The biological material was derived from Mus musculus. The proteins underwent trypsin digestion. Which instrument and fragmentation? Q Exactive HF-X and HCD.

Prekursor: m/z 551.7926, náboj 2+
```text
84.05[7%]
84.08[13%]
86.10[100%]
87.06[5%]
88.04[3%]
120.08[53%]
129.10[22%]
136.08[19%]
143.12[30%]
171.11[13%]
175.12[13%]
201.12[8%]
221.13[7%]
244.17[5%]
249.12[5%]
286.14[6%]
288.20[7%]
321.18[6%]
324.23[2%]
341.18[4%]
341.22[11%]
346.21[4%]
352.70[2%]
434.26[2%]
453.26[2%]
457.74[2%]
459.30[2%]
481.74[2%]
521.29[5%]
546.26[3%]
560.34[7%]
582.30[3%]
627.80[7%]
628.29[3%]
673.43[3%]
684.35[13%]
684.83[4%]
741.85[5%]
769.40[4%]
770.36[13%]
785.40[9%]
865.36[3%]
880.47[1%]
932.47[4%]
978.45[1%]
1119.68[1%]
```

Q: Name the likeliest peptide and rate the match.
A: GLFTYSLSSK, almost certain, 99%

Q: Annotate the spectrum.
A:
321.18 y3
434.26 y4
521.29 y5
684.35 y6
785.40 y7
932.47 y8
171.11 b2
129.10 y1-H2O
457.74 y8-H2O(2+)
143.12 a2
201.12 internal SL
221.13 internal FT-CO
249.12 internal FT
84.08 immonium K-NH3
86.10 immonium L/I
120.08 immonium F
136.08 immonium Y